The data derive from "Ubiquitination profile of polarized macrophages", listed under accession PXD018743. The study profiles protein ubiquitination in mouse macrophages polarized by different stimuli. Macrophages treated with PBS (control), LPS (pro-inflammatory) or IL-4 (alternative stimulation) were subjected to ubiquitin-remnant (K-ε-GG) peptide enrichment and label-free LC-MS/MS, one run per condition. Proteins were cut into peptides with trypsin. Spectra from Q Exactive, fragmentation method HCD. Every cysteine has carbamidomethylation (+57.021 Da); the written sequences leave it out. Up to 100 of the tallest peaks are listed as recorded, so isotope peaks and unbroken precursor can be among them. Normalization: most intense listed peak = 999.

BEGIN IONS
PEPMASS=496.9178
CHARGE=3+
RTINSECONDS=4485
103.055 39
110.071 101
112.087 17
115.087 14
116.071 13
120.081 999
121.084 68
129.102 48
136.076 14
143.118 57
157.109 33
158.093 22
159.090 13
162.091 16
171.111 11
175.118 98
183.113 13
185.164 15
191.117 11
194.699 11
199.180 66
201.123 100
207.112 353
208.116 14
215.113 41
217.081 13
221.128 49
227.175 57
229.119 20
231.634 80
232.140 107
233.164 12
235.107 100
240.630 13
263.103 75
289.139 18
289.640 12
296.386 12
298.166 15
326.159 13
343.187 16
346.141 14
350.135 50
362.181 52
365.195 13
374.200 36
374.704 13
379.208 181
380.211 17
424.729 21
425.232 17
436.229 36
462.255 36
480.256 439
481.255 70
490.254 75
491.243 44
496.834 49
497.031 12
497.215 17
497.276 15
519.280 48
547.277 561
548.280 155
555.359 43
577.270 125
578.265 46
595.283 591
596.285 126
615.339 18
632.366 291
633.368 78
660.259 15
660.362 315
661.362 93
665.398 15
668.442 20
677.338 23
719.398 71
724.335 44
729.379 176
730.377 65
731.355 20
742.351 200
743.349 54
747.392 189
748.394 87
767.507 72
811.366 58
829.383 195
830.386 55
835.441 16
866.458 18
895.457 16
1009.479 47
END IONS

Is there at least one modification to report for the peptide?
Nope.

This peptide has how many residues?
Residue count: 12.

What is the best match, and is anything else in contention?
RWFGISFDTFGR, probability 99%

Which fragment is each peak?
112.087: Imm-R-NH3
120.081: Imm-F
121.084: Imm-F M+1
143.118: int GI-CO
157.109: y1-H2O
158.093: y1-NH3
159.090: Imm-W
171.111: int GI
175.118: y1
183.113: int IS-H2O
201.123: int IS
207.112: int SF-CO
208.116: int SF-CO M+1
215.113: y2-NH3
217.081: int DT
232.140: y2
235.107: int SF
240.630: y4^2
263.103: int FD
289.139: y5-H2O^2
289.640: y5-H2O^2 M+1
326.159: b2-NH3
343.187: b2
350.135: int SFD
362.181: y3-NH3
365.195: b6-H2O^2
374.200: b6^2
374.704: b6^2 M+1
379.208: y3
380.211: y3 M+1
480.256: y4
481.255: y4 M+1
490.254: b3
491.243: prec-NH3^3
519.280: a4
547.277: b4
548.280: b4 M+1
577.270: y5-H2O
595.283: y5
596.285: y5 M+1
632.366: a5
633.368: a5 M+1
660.362: b5
661.362: b5 M+1
719.398: a6
724.335: y6-H2O
729.379: b6-H2O
730.377: b6-H2O M+1
742.351: y6
743.349: y6 M+1
747.392: b6
748.394: b6 M+1
811.366: y7-H2O
829.383: y7
830.386: y7 M+1
1009.479: b8

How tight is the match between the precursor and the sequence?
Calculation gives m/z 496.9176, hence an error of +0.4 ppm.

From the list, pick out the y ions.
y1, y2, y3, y4, y5, y6 and y7.